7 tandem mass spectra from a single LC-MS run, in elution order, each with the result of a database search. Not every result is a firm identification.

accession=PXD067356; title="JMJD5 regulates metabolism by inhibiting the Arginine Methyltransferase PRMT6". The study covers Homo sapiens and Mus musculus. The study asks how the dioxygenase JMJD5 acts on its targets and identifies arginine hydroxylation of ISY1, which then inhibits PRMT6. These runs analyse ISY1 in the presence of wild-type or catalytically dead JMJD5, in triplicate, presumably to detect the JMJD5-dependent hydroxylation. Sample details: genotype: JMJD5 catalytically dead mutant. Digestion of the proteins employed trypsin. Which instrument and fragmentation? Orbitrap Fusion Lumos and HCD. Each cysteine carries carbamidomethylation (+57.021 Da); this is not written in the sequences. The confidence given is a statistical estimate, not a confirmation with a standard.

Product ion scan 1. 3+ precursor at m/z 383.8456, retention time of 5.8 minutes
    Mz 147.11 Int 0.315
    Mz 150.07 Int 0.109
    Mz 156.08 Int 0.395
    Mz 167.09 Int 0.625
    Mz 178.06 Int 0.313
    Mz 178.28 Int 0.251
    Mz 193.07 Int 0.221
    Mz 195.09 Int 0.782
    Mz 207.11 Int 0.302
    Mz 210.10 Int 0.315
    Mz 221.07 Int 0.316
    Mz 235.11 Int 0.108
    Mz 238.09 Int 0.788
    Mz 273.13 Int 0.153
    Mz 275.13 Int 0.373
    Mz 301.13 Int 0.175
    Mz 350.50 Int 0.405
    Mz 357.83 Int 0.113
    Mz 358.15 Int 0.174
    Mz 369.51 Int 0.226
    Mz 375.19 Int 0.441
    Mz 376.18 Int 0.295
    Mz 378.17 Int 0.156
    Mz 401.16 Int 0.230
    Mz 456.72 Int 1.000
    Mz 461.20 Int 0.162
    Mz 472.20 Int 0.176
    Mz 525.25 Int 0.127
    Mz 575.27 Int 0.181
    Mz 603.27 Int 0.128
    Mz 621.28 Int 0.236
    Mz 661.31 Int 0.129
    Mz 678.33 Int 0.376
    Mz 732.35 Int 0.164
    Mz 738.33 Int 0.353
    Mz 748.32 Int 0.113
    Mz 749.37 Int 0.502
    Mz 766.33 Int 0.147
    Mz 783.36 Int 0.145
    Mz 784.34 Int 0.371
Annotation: 147.11 [y1]; 678.33 [y5]; 749.37 [y6]; 375.19 [y6 2+]; 456.72 [y7 2+]; 525.25 [y8 2+]; 350.50 [y8 3+]; 238.09 [b2]; 401.16 [b3]; 472.20 [b4]; 661.31 [y5-NH3]; 732.35 [y6-NH3]; 210.10 [a2]; 378.17 [prec-NH3 3+]
Candidates:
1. [+43.0058]-GHYANRCTK (90%)
PTMs: carbamylation on the N-terminus
Share of listed intensity explained: 43%
Cleavages seen: 5 of 8
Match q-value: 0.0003

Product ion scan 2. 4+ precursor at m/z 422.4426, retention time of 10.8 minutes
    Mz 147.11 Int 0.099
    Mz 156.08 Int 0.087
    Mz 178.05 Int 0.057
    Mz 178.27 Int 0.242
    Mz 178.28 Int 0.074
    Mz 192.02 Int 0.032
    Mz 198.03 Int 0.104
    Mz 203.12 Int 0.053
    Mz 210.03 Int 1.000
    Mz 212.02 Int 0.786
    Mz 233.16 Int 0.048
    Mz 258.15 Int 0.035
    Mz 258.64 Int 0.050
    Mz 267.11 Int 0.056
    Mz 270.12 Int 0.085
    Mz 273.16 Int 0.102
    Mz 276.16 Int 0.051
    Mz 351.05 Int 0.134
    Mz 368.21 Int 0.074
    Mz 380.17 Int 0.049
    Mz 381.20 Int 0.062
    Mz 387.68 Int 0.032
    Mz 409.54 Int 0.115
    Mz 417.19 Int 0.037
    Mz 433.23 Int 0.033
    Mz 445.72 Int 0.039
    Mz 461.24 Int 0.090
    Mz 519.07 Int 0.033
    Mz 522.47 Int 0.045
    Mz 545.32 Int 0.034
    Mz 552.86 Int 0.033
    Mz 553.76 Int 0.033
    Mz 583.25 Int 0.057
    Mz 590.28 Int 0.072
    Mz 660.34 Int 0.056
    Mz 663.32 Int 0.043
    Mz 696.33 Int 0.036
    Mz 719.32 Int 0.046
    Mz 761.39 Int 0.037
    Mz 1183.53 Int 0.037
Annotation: 147.11 [y1]; 545.32 [y5]; 273.16 [y5 2+]; 660.34 [y6]; 761.39 [y7]; 381.20 [y7 2+]; 445.72 [y8 2+]; 553.76 [y10 2+]; 258.15 [y2-NH3]
Candidates:
1. QWEHSEETN[+0.9840]GRGQK (90%)
PTMs: deamidation on N9
Share of listed intensity explained: 12%
Cleavages seen: 6 of 13
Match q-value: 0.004

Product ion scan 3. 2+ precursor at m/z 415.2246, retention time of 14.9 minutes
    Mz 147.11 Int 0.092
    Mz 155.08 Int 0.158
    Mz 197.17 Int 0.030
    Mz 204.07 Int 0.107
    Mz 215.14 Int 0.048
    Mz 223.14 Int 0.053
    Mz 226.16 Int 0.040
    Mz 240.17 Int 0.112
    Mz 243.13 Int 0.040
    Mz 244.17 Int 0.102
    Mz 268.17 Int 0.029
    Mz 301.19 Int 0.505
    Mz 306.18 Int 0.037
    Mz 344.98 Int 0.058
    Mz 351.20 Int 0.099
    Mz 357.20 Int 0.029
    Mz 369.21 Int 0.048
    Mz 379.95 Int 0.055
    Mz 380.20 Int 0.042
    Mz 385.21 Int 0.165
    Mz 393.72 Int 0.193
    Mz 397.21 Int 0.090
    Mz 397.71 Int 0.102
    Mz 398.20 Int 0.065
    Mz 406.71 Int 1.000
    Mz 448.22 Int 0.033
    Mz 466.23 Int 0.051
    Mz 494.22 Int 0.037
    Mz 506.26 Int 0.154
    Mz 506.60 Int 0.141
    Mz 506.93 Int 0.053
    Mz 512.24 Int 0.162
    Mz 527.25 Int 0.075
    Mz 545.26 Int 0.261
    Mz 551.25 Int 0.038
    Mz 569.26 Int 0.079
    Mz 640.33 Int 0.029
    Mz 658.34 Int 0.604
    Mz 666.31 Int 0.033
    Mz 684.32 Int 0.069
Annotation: 147.11 [y1]; 244.17 [y2]; 301.19 [y3]; 545.26 [y5]; 658.34 [y6]; 226.16 [y2-H2O]; 398.20 [y4-H2O]; 527.25 [y5-H2O]; 640.33 [y6-H2O]; 268.17 [b2-NH3]; 397.21 [b3-NH3]; 512.24 [b4-NH3]; 569.26 [b5-NH3]; 666.31 [b6-NH3]; 406.71 [prec-NH3 2+]; 155.08 [int(GP)]; 215.14 [int(LE-CO)]; 243.13 [int(LE)]
Candidates:
1. [+43.0058]-KLEDGPK (90%)
PTMs: carbamylation on the N-terminus
Share of listed intensity explained: 67%
Cleavages seen: 5 of 6
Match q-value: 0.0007

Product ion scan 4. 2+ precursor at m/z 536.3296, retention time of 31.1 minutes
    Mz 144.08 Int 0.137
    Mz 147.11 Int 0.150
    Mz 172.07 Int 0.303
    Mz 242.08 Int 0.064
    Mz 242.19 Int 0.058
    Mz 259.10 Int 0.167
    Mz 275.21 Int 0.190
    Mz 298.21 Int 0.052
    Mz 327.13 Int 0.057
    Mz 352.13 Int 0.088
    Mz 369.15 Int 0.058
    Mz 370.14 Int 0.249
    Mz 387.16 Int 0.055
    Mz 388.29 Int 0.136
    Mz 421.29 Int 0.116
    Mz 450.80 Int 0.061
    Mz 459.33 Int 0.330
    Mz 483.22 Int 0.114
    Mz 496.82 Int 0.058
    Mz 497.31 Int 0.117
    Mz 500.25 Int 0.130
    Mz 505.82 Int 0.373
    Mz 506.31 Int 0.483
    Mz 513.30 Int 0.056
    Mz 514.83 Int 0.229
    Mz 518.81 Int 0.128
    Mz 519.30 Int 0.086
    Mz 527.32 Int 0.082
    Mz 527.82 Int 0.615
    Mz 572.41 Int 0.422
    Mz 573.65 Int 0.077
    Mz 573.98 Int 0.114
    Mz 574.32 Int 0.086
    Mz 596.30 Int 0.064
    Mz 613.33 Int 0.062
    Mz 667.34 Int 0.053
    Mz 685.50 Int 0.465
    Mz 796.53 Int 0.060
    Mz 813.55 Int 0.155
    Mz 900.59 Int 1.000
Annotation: 147.11 [y1]; 275.21 [y2]; 388.29 [y3]; 459.33 [y4]; 572.41 [y5]; 685.50 [y6]; 813.55 [y7]; 900.59 [y8]; 450.80 [y8 2+]; 172.07 [b1]; 259.10 [b2]; 387.16 [b3]; 500.25 [b4]; 613.33 [b5]; 796.53 [y7-NH3]; 242.08 [b2-NH3]; 369.15 [b3-H2O]; 370.14 [b3-NH3]; 483.22 [b4-NH3]; 596.30 [b5-NH3]; 667.34 [b6-NH3]; 144.08 [a1]; 527.32 [prec-H2O 2+]; 527.82 [prec-NH3 2+]; 242.19 [int(LK)]; 298.21 [int(LLA)]
Candidates:
1. [+43.0058]-QSQLLALKK (80%)

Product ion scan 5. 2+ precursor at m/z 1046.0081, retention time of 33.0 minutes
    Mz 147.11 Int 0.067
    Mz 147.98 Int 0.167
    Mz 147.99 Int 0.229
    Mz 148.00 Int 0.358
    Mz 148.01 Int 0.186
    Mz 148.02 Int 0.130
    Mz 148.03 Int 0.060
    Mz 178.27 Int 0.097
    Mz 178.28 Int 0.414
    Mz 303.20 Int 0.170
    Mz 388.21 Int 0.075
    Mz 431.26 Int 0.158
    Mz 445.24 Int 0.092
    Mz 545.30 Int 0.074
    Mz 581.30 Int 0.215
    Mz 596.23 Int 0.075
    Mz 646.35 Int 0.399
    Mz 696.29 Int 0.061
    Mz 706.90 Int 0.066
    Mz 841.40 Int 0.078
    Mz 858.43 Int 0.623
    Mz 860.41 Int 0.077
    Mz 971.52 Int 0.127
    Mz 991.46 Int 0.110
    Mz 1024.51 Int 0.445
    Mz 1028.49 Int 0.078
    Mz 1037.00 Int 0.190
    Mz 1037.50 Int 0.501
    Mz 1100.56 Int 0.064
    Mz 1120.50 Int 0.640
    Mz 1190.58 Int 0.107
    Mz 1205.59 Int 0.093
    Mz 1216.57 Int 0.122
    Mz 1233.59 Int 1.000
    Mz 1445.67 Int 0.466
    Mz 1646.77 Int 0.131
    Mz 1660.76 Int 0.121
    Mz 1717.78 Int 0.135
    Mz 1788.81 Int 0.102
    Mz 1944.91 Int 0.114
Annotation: 147.11 [y1]; 303.20 [y3]; 431.26 [y5]; 545.30 [y6]; 646.35 [y7]; 858.43 [y9]; 971.52 [y10]; 1100.56 [y11]; 860.41 [b8]; 991.46 [b9]; 1120.50 [b10]; 1233.59 [b11]; 1445.67 [b13]; 1660.76 [b15]; 1717.78 [b16]; 1788.81 [b17]; 1944.91 [b19]; 841.40 [y9-NH3]; 1216.57 [b11-NH3]; 1205.59 [a11]; 1037.00 [prec-H2O 2+]; 1037.50 [prec-NH3 2+]
Candidates:
1. [+43.0058]-SVRASTNTMELPDTNGAGVK (30%)

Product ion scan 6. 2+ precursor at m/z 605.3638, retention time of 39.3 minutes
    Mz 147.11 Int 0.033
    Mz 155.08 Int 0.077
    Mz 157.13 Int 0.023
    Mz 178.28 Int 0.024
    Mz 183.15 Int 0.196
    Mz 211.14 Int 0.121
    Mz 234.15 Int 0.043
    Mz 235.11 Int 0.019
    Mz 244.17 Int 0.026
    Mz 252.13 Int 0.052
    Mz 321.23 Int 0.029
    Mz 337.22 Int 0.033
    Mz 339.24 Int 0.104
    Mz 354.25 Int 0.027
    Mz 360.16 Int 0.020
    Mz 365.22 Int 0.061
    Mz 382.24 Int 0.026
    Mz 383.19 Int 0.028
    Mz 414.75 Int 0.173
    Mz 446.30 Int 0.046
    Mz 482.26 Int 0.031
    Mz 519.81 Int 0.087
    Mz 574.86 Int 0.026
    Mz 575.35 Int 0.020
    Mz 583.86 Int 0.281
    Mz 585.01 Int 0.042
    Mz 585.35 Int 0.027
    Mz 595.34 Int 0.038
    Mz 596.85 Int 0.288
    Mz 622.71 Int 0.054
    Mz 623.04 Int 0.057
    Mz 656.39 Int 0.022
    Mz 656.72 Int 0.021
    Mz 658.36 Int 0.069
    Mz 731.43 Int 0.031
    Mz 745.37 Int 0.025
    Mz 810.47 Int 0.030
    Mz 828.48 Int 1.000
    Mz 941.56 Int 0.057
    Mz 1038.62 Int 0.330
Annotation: 147.11 [y1]; 234.15 [y2]; 446.30 [y4]; 731.43 [y7]; 828.48 [y8]; 414.75 [y8 2+]; 941.56 [y9]; 1038.62 [y10]; 519.81 [y10 2+]; 382.24 [b3]; 810.47 [y8-H2O]; 252.13 [b2-NH3]; 365.22 [b3-NH3]; 354.25 [a3]; 596.85 [prec-NH3 2+]; 155.08 [int(PG)]; 183.15 [int(PI-CO)]; 211.14 [int(PI)]; 383.19 [int(PGID)]; 482.26 [int(PGIDV)]; 595.34 [int(PGIDVL)]
Candidates:
1. [+43.0058]-KPIPGIDVLSK (90%)
PTMs: carbamylation on the N-terminus
Share of listed intensity explained: 75%
Cleavages seen: 7 of 10
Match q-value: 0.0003

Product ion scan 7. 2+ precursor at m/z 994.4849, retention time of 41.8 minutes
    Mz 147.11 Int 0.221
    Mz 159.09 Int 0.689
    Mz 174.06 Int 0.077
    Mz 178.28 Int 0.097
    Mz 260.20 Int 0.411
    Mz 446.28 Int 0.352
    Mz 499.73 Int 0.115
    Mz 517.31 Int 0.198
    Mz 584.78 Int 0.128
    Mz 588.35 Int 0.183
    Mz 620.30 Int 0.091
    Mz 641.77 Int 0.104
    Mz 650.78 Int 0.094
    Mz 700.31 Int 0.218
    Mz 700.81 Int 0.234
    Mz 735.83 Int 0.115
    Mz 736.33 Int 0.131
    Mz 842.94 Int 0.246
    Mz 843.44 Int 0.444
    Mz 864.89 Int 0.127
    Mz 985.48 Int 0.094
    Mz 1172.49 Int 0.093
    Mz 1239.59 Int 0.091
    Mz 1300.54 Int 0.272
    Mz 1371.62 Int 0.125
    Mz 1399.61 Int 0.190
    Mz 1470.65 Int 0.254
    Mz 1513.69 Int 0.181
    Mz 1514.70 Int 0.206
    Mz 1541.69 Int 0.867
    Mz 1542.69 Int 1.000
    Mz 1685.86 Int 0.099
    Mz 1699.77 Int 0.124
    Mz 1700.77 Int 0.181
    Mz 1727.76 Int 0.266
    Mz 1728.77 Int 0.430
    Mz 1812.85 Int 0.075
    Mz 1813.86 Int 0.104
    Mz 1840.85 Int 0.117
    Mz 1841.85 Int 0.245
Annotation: 147.11 [y1]; 260.20 [y2]; 446.28 [y3]; 517.31 [y4]; 588.35 [y5]; 842.94 [y14 2+]; 700.81 [b11 2+]; 736.33 [b12 2+]; 1542.69 [b13]; 1728.77 [b14]; 864.89 [b14 2+]; 1841.85 [b15]; 1514.70 [a13]; 1700.77 [a14]; 1813.86 [a15]; 985.48 [prec-H2O 2+]; 159.09 [immonium W]; 843.44 [y14 2+ M+1]
Candidates:
1. [+43.0058]-MEPQEERETQVAAWLK (30%)